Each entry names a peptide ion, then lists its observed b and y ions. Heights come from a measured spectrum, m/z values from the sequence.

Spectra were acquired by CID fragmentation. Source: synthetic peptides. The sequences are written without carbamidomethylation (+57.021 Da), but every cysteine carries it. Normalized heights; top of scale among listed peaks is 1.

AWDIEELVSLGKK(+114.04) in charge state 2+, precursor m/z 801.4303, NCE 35
mass_to_charge:646.388 i:1.00 ion:y5
mass_to_charge:745.457 i:0.65 ion:y6
mass_to_charge:446.272 i:0.40 ion:y3
mass_to_charge:744.320 i:0.31 ion:b6
mass_to_charge:956.472 i:0.29 ion:b8
mass_to_charge:559.356 i:0.24 ion:y4
mass_to_charge:858.541 i:0.21 ion:y7
mass_to_charge:857.404 i:0.19 ion:b7
mass_to_charge:1116.626 i:0.18 ion:y9
mass_to_charge:373.151 i:0.17 ion:b3
mass_to_charge:987.583 i:0.14 ion:y8
mass_to_charge:1043.504 i:0.13 ion:b9
mass_to_charge:261.156 i:0.12 ion:y1
mass_to_charge:765.912 i:0.10 ion:y12(2+)
mass_to_charge:389.251 i:0.09 ion:y2
mass_to_charge:615.277 i:0.09 ion:b5
mass_to_charge:671.356 i:0.09 ion:b12(2+)
mass_to_charge:486.235 i:0.07 ion:b4
mass_to_charge:672.872 i:0.07 ion:y11(2+)
mass_to_charge:1229.710 i:0.06 ion:y10
mass_to_charge:1344.737 i:0.06 ion:y11
mass_to_charge:1156.589 i:0.05 ion:b10
mass_to_charge:1213.610 i:0.05 ion:b11
mass_to_charge:258.124 i:0.04 ion:b2
mass_to_charge:494.295 i:0.03 ion:y8(2+)
mass_to_charge:1341.705 i:0.03 ion:b12
mass_to_charge:429.774 i:0.01 ion:y7(2+)

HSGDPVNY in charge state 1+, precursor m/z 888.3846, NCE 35
mass_to_charge:397.147 i:1.00 ion:b4
mass_to_charge:707.311 i:0.96 ion:b7
mass_to_charge:492.245 i:0.86 ion:y4
mass_to_charge:593.268 i:0.57 ion:b6
mass_to_charge:664.294 i:0.21 ion:y6
mass_to_charge:751.326 i:0.21 ion:y7
mass_to_charge:296.124 i:0.12 ion:y2
mass_to_charge:607.272 i:0.07 ion:y5
mass_to_charge:494.199 i:0.06 ion:b5
mass_to_charge:395.193 i:0.01 ion:y3

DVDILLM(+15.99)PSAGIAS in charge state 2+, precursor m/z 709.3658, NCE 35
mass_to_charge:602.314 i:1.00 ion:y7
mass_to_charge:749.350 i:0.99 ion:y8
mass_to_charge:816.417 i:0.92 ion:b7
mass_to_charge:669.382 i:0.84 ion:b6
mass_to_charge:556.298 i:0.17 ion:b5
mass_to_charge:862.434 i:0.17 ion:y9
mass_to_charge:975.518 i:0.16 ion:y10
mass_to_charge:443.214 i:0.10 ion:b4
mass_to_charge:1241.645 i:0.10 ion:b12
mass_to_charge:330.130 i:0.05 ion:b3
mass_to_charge:418.230 i:0.02 ion:y5
mass_to_charge:913.470 i:0.02 ion:b8
mass_to_charge:1000.502 i:0.02 ion:b9
mass_to_charge:1071.539 i:0.02 ion:b10
mass_to_charge:1088.602 i:0.01 ion:y11

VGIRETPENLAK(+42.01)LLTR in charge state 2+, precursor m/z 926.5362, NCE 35
mass_to_charge:1196.700 i:1.00 ion:y10
mass_to_charge:970.604 i:0.68 ion:y8
mass_to_charge:882.468 i:0.62 ion:b8
mass_to_charge:1297.747 i:0.41 ion:y11
mass_to_charge:1426.790 i:0.41 ion:y12
mass_to_charge:1350.738 i:0.32 ion:b12
mass_to_charge:791.949 i:0.27 ion:y13(2+)
mass_to_charge:426.282 i:0.26 ion:b4
mass_to_charge:856.561 i:0.23 ion:y7
mass_to_charge:1180.632 i:0.22 ion:b11
mass_to_charge:502.335 i:0.20 ion:y4
mass_to_charge:555.325 i:0.20 ion:b5
mass_to_charge:743.477 i:0.20 ion:y6
mass_to_charge:839.480 i:0.20 ion:b15(2+)
mass_to_charge:848.491 i:0.18 ion:y14(2+)
mass_to_charge:1463.822 i:0.18 ion:b13
mass_to_charge:877.002 i:0.17 ion:y15(2+)
mass_to_charge:996.511 i:0.16 ion:b9
mass_to_charge:675.872 i:0.15 ion:b12(2+)
mass_to_charge:1109.595 i:0.15 ion:b10
mass_to_charge:656.373 i:0.14 ion:b6
mass_to_charge:1677.953 i:0.14 ion:b15
mass_to_charge:389.251 i:0.13 ion:y3
mass_to_charge:1099.647 i:0.13 ion:y9
mass_to_charge:672.440 i:0.12 ion:y5
mass_to_charge:1576.906 i:0.11 ion:b14
mass_to_charge:649.377 i:0.09 ion:y11(2+)
mass_to_charge:1695.975 i:0.09 ion:y14
mass_to_charge:732.414 i:0.08 ion:b13(2+)
mass_to_charge:441.738 i:0.06 ion:b8(2+)
mass_to_charge:590.820 i:0.05 ion:b11(2+)
mass_to_charge:276.167 i:0.04 ion:y2
mass_to_charge:498.759 i:0.03 ion:b9(2+)
mass_to_charge:550.327 i:0.03 ion:y9(2+)
mass_to_charge:598.854 i:0.03 ion:y10(2+)
mass_to_charge:753.425 i:0.03 ion:b7
mass_to_charge:713.899 i:0.02 ion:y12(2+)
mass_to_charge:1582.891 i:0.02 ion:y13
mass_to_charge:270.181 i:0.01 ion:b3